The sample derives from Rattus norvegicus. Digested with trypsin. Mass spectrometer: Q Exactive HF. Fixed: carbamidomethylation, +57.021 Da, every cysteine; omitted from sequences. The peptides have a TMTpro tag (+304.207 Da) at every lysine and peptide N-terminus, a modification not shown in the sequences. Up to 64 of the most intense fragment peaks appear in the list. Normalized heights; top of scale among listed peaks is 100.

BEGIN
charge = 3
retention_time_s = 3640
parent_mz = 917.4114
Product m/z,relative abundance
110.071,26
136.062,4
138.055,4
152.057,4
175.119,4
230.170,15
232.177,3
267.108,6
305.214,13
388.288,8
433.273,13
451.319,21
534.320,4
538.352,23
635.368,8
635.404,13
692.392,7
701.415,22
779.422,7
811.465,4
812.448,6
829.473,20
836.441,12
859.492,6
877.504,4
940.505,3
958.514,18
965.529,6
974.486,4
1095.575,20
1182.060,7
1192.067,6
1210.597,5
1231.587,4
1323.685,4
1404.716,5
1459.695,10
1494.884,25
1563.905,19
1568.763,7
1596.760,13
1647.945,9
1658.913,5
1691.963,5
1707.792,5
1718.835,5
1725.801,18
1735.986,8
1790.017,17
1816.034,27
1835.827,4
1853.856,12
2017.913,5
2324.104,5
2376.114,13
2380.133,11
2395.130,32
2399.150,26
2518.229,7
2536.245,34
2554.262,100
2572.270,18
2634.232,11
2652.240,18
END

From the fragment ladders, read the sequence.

The 3+ precursor ion, m/z 917.4114, has neutral mass 2749.212 Da.

y series | from C-terminus | start H2O + H+ (19.018):
y1 451.319: +432.301 = K(+304.21)
y2 538.352: +87.033 = S
y3 701.415: +163.063 = Y
y4 829.473: +128.058 = Q
y5 958.514: +129.041 = E
y6 1095.575: +137.061 = H
y7 1210.597: +115.022 = D
y8 1323.685: +113.088 = L/I
MH+ exceeds the last y ion by 1426.53, corresponding to residues left unassigned

b series read N-terminus first; origin at a proton (1.007):
b1 433.273: +432.266 = Q with the terminal +304.21
b2 534.320: +101.047 = T
b3 635.368: +101.048 = T
b4 692.392: +57.024 = G
b5 779.422: +87.030 = S
b6 836.441: +57.019 = G

Between the cleavages of b 836.441 and y 1323.685, by the precursor mass: 591.10 = residues left unassigned

The steps fix QTTGSG[591.10 Da]LDHEQYSK, where a mass stands for residues that they leave open. L is written for L/I.

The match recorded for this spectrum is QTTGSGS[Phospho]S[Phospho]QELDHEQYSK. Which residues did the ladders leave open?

Gap 591.10 -> S[Phospho]S[Phospho]QE (591.098)
Peptide mass: 2749.213 Da (calculated).

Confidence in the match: 99%
Ion assignments: y1 (451.319), y2 (538.352), y3 (701.415), y4 (829.473), y5 (958.514), y6 (1095.575), y7 (1210.597), y8 (1323.685), b1 (433.273), b2 (534.320), b3 (635.368), b4 (692.392), b5 (779.422), b6 (836.441), y4-18 (811.465), y4-17 (812.448), y5-18 (940.505), H immonium (110.071), cleaved tag (305.214)